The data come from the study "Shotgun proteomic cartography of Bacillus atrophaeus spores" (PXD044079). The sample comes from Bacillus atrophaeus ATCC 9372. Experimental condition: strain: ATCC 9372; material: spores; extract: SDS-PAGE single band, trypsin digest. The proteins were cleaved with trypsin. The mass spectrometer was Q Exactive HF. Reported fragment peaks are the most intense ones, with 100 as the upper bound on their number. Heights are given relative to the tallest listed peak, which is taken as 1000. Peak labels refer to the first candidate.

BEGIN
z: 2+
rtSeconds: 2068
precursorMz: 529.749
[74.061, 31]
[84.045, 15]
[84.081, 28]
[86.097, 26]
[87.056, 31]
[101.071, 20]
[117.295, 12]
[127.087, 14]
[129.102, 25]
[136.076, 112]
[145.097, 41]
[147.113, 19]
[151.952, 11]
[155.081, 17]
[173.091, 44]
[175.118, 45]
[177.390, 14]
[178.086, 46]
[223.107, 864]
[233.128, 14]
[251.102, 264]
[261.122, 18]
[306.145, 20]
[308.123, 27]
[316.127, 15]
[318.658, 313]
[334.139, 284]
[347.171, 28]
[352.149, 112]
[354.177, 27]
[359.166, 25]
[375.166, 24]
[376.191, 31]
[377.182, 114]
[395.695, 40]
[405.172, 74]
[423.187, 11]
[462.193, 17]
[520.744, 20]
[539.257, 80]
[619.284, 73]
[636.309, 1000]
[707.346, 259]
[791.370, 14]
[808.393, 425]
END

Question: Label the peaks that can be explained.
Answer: 175.118 -> y1 +R, 376.191 -> y3 +NS, 539.257 -> y4 +Y, 636.309 -> y5 +P, 318.658 -> y5 2+, 707.346 -> y6 +A, 354.177 -> y6 2+, 808.393 -> y7 +T, 251.102 -> b2 +SY, 352.149 -> b3 +T, 423.187 -> b4 +A, 359.166 -> y3-NH3, 619.284 -> y5-NH3, 791.370 -> y7-NH3, 395.695 -> y7-H2O 2+, 334.139 -> b3-H2O, 405.172 -> b4-H2O, 223.107 -> a2, 520.744 -> parent-H2O 2+, 145.097 -> internal TA-CO, 155.081 -> internal TA-H2O, 173.091 -> internal TA, 233.128 -> internal PY-CO, 261.122 -> internal PY, 375.166 -> internal PYN, 74.061 -> immonium T, 87.056 -> immonium N, 136.076 -> immonium Y

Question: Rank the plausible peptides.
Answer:
  SYTAPYNSR - 99%

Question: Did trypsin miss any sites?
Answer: The peptide contains none.

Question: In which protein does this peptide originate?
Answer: DNA-directed RNA polymerase subunit beta' (rpoC, A0ABM5M3F4), residues 1001 to 1009.

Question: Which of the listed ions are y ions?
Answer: y1, y3, y4, y5, y6 and y7.